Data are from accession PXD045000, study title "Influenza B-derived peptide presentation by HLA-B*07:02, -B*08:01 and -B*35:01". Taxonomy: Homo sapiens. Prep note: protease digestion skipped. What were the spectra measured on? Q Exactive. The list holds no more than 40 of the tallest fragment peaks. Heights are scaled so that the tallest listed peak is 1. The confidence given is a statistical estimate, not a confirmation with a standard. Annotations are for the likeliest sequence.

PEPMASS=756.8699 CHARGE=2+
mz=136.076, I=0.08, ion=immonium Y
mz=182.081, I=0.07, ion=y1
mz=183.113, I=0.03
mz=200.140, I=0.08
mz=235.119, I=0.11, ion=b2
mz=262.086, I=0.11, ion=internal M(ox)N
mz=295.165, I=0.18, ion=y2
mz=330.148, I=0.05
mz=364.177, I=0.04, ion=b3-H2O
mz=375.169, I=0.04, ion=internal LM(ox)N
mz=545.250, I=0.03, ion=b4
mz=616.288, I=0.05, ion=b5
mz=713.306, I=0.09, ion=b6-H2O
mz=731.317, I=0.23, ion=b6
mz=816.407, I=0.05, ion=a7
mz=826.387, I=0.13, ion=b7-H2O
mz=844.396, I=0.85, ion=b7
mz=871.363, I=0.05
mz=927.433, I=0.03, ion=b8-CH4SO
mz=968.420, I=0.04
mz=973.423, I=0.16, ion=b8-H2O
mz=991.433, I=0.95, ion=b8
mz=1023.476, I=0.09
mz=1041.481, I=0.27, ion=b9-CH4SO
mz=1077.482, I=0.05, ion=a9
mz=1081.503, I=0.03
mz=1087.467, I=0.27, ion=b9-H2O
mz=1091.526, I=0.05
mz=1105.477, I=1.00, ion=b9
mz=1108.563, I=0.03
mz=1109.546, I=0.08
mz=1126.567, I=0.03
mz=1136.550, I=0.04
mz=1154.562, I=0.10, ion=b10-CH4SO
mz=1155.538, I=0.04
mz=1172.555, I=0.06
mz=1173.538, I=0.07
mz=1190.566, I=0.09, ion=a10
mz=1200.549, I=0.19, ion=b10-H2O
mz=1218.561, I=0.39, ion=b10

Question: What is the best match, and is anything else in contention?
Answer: HPFYADLM(ox)NILY
Confidence: confident
Other possibilities: -

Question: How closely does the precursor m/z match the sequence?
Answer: The theoretical value, m/z 756.8632, yields a relative error of +8.8 ppm.